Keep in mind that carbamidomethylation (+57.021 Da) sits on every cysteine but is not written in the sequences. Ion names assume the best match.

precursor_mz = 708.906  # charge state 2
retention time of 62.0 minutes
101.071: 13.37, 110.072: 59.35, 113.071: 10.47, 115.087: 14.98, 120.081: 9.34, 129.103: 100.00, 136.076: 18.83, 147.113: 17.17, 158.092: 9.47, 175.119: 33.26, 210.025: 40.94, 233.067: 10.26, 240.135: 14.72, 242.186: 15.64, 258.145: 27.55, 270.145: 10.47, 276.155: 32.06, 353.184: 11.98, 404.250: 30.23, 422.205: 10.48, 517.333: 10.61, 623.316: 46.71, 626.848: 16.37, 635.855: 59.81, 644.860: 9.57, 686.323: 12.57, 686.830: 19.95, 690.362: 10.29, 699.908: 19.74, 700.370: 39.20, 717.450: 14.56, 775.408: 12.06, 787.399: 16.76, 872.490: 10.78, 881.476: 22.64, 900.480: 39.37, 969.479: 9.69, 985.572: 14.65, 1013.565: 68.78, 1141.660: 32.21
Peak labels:
mz,ion
147.113,y1 +K
276.155,y2 +E
404.250,y3 +K
517.333,y4 +I
717.450,y6 +SI
700.370,b6
787.399,b7 +S
900.480,b8 +I
1013.565,b9 +I
1141.660,b10 +K
635.855,b11^2 +E
129.103,y1-18
258.145,y2-18
626.848,b11-18^2
872.490,a8
985.572,a9
699.908,parent-18^2
242.186,internal IK
Leading candidate: SREVIDSIIKEK (very strong, 99%)
Molecular formula: C61H109N17O21
Bond coverage: 6 of 11
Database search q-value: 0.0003
Species: Homo sapiens
Measured neutral mass: 1415.797 Da
Stretches of unproven order: S1-D6

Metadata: The biological material was derived from Homo sapiens. Sample details: material: reconstructed human epidermis. Protease used: trypsin. Analysis was carried out on Q Exactive HF.